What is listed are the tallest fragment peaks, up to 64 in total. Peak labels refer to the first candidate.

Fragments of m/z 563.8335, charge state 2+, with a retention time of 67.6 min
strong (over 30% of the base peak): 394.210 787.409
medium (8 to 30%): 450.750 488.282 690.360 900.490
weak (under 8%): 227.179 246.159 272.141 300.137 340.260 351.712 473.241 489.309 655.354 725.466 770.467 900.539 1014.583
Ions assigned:
* 787.409 = y6
* 394.210 = y6^2
* 450.750 = y7^2
* 690.360 = y5
* 488.282 = y4
* 900.490 = y7
* 227.179 = b2
* 340.260 = b3
* 246.159 = y2
* 300.137 = int. PW[Oxidation]
* 272.141 = int. PW[Oxidation]-CO
Leading candidate: LLLPW[Oxidation]LEAR (good, 90%)
Chemical formula: C54H87N13O13
Theoretical neutral mass: 1125.6546 Da
Precursor mass error: -1.9 ppm
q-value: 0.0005
Protein: Clathrin heavy chain 1 (CLTC, P49951)
Protein's organism: Bos taurus
Neutral mass: 1125.652 Da

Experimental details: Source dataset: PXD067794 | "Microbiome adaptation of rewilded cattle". Sample species: Bos taurus. Sample details: material: feces; setting: rewilded free-ranging herd, forest and coastal foraging; extract: microbial cell protein, in-gel tryptic digest. The peptides come from proteins digested with trypsin. Acquisition instrument: timsTOF Pro.